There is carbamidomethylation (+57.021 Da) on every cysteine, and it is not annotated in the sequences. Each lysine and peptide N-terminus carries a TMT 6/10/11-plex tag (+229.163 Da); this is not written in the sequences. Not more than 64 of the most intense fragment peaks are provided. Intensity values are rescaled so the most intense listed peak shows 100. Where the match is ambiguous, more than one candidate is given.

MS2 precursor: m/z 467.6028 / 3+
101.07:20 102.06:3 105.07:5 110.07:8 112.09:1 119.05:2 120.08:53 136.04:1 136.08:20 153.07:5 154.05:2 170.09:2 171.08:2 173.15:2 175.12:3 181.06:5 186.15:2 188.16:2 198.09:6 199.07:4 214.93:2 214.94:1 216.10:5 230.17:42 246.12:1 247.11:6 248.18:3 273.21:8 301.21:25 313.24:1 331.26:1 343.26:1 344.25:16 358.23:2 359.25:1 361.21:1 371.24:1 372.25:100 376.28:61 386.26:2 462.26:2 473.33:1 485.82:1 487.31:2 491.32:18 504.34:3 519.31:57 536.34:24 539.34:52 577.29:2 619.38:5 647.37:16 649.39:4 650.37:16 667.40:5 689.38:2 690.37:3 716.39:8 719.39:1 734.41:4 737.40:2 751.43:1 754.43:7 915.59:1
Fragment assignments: 376.28: y1, 539.34: y2, 667.40: y3, 754.43: y4, 301.21: b1, 372.25: b2, 519.31: b3, 647.37: b4, 734.41: b5, 359.25: y1-NH3, 649.39: y3-H2O, 650.37: y3-NH3, 737.40: y4-NH3, 716.39: b5-H2O, 273.21: a1, 344.25: a2, 491.32: a3, 619.38: a4, 198.09: internal QS-H2O, 216.10: internal QS, 101.07: imm. Q, 120.08: imm. F, 136.08: imm. Y, 230.17: whole tag
Putative peptide: AAFQSQYK
Confidence: very strong, 99%
Formula: C59[13C]8H103N13[15N]2O17; Monoisotopic mass: 1399.7865 Da; Share of listed intensity explained: 83%; Bond coverage: 7 of 7; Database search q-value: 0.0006; Protein's organism: Homo sapiens; Observed mass: 1399.787 Da

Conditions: Organism of origin: Homo sapiens. The digestion used trypsin. Source instrument: Q Exactive HF-X. These are deconvoluted peaks, so an ion of higher charge, the precursor included, can appear at its 1+ m/z.